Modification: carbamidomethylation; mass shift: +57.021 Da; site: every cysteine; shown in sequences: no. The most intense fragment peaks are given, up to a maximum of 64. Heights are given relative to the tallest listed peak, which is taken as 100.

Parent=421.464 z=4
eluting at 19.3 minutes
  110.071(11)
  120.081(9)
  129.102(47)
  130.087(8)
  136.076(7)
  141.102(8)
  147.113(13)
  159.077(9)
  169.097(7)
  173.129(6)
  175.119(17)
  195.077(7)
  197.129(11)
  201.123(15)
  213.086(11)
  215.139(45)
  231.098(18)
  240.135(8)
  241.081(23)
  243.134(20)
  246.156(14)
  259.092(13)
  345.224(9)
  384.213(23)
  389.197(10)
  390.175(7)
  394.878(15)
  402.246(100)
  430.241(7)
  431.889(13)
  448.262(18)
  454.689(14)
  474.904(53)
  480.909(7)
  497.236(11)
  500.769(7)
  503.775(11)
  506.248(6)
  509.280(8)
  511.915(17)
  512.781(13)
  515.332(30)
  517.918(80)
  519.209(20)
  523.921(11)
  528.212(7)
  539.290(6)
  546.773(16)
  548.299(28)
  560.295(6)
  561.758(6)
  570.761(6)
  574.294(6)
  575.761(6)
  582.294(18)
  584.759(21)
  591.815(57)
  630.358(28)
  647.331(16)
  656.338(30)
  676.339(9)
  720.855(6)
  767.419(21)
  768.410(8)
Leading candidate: LEEESAEKHDIGVAR (prob. 99%)
Share of listed intensity explained: 57% | Backbone bonds with an ion: 14 of 14 | Neutral mass: 1681.827 Da | Order taken from the database: none
Fragment ions:
  110.071(11) = imm(H)
  120.081(9) = ?
  129.102(47) = ?
  130.087(8) = ?
  136.076(7) = ?
  141.102(8) = ?
  147.113(13) = ?
  159.077(9) = internal SA
  169.097(7) = ?
  173.129(6) = ?
  175.119(17) = y1+
  195.077(7) = ?
  197.129(11) = ?
  201.123(15) = ?
  213.086(11) = ?
  215.139(45) = a2+
  231.098(18) = internal EE-CO
  240.135(8) = ?
  241.081(23) = internal EE-H2O
  243.134(20) = b2+
  246.156(14) = y2+
  259.092(13) = internal EE
  345.224(9) = y3+
  384.213(23) = y7++
  389.197(10) = ?
  390.175(7) = b10+++
  394.878(15) = y11+++
  402.246(100) = y4+
  430.241(7) = ?
  431.889(13) = ?
  448.262(18) = y8++
  454.689(14) = ?
  474.904(53) = ?
  480.909(7) = y13+++
  497.236(11) = ?
  500.769(7) = ?
  503.775(11) = y9-H2O++
  506.248(6) = ?
  509.280(8) = ?
  511.915(17) = ?
  512.781(13) = y9++
  515.332(30) = y5+
  517.918(80) = ?
  519.209(20) = ?
  523.921(11) = y14+++
  528.212(7) = ?
  539.290(6) = y10-H2O++
  546.773(16) = ?
  548.299(28) = y10++
  560.295(6) = ?
  561.758(6) = ?
  570.761(6) = ?
  574.294(6) = ?
  575.761(6) = b10-H2O++
  582.294(18) = ?
  584.759(21) = b10++
  591.815(57) = y11++
  630.358(28) = y6+
  647.331(16) = y12-H2O++
  656.338(30) = y12++
  676.339(9) = ?
  720.855(6) = y13++
  767.419(21) = y7+
  768.410(8) = ?

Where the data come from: Conditions of this sample: run type: standard. The method of fragmentation was HCD. Source: synthetic peptides.